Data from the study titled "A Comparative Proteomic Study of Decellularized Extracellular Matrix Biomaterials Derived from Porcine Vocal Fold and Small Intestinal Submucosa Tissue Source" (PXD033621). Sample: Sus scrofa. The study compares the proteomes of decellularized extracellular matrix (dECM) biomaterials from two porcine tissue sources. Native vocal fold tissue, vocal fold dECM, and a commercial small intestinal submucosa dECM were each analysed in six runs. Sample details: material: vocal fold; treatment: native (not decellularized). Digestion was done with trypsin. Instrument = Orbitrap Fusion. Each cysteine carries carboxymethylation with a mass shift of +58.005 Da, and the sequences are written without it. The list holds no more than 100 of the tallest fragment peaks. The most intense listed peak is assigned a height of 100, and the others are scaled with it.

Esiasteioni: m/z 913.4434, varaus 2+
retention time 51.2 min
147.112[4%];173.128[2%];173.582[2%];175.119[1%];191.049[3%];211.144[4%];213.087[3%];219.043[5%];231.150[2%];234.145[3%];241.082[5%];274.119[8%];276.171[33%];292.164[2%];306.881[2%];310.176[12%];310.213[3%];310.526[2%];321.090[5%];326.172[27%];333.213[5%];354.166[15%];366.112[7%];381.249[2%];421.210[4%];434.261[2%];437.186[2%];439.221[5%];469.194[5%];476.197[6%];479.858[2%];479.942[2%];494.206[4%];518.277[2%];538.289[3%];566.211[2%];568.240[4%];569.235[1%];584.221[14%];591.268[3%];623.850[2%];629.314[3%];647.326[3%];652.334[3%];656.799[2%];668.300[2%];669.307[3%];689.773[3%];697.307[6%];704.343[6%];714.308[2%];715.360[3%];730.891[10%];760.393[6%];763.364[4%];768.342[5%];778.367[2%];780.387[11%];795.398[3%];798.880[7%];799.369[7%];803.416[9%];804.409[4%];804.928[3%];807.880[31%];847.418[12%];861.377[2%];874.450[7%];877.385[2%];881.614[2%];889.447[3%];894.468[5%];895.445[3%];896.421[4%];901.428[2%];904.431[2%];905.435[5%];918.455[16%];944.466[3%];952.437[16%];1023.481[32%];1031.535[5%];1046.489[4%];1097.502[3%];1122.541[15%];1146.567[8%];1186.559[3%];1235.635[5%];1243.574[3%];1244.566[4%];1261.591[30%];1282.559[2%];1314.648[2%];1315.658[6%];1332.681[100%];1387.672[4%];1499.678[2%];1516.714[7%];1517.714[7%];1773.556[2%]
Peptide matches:
#1 GCFKPIVAGDQNVEYK | 99%
Theoretical neutral mass: 1824.8716 Da
Mass error: +0.3 ppm
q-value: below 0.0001
Residues the ladder does not order: G1-C2, G9-D10
Fragment annotation:
m/z 147.11: y(1)
m/z 191.05: a(2)
m/z 211.14: int. PI
m/z 219.04: b(2)
m/z 276.17: int. FK
m/z 292.16: y(2)-H2O
m/z 310.18: y(2)
m/z 310.21: int. PIV
m/z 366.11: b(3)
m/z 381.25: int. PIVA
m/z 421.21: y(3)-H2O
m/z 437.19: int. CFK
m/z 439.22: y(3)
m/z 476.20: b(4)-H2O
m/z 494.21: b(4)
m/z 538.29: y(4)
m/z 591.27: b(5)
m/z 652.33: y(5)
m/z 704.34: b(6)
m/z 730.89: y(13)^2
m/z 763.36: y(6)-NH3
m/z 780.39: y(6)
m/z 803.42: b(7)
m/z 874.45: b(8)
m/z 904.43: precursor-H2O^2
m/z 952.44: y(8)
m/z 1023.48: y(9)
m/z 1046.49: b(10)
m/z 1122.54: y(10)
m/z 1235.64: y(11)
m/z 1314.65: y(12)-H2O
m/z 1315.66: y(12)-NH3
m/z 1332.68: y(12)
m/z 1387.67: b(13)
m/z 1499.68: b(14)-NH3
m/z 1516.71: b(14)
m/z 1517.71: b(14) iso1